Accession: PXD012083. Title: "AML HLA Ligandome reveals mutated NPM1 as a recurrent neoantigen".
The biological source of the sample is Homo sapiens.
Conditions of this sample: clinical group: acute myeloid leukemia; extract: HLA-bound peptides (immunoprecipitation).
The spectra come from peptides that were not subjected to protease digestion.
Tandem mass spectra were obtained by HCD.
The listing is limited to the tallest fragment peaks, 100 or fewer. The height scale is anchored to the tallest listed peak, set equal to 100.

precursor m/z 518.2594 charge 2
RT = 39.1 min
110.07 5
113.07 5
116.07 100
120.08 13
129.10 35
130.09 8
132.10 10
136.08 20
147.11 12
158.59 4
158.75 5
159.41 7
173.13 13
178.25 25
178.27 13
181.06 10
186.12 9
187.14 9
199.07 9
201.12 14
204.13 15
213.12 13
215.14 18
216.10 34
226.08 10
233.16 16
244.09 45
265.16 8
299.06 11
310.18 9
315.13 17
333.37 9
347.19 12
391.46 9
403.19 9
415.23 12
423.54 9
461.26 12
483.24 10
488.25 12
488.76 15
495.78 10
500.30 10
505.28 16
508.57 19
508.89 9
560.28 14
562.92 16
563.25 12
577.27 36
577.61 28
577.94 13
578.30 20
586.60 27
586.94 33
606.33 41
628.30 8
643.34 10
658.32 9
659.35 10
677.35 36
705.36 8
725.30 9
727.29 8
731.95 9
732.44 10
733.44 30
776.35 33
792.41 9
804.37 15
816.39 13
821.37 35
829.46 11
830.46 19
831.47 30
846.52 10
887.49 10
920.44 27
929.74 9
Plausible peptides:
- NEATGGKYVP: 95%
Molecular formula: C45H70N12O16
Intensity explained: 25%
Measured neutral mass: 1034.504 Da
Peak labels:
y1	116.07
b2	244.09
b8	821.37
a2	216.10
b9	920.44
imm. Y	136.08
y2	215.14
b3	315.13
b2-H2O	226.08
y8	792.41
b7	658.32